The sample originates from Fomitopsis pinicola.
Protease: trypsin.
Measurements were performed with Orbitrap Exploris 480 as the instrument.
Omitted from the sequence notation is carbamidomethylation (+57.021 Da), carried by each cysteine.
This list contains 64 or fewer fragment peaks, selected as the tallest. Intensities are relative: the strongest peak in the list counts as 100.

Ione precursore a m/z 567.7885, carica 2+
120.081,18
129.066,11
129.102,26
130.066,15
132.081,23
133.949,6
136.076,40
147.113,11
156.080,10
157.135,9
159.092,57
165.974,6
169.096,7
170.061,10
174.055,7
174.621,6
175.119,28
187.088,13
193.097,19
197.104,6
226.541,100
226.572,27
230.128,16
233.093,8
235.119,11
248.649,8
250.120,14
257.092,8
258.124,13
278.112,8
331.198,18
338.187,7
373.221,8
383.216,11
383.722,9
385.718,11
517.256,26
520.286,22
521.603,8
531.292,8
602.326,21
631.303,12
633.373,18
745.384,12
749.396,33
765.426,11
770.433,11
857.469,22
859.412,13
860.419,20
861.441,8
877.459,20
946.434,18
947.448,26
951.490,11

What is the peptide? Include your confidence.
AWQFATSAPR
Confidence: high, 99%
Runners-up: none in contention

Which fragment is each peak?
175.12 is y1 +R, 531.29 is y5, 602.33 is y6 +A, 749.40 is y7 +F, 877.46 is y8 +Q, 258.12 is b2 +AW, 860.42 is y8-NH3, 230.13 is a2, 120.08 is F immonium, 159.09 is W immonium

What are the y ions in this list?
y1, y5, y6, y7 and y8.

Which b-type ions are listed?
b2.

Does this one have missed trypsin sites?
No missed sites.

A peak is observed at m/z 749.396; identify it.
Ion: y7. m/z: 749.396. Corresponds to the last 7 residues (FATSAPR), charge 1+.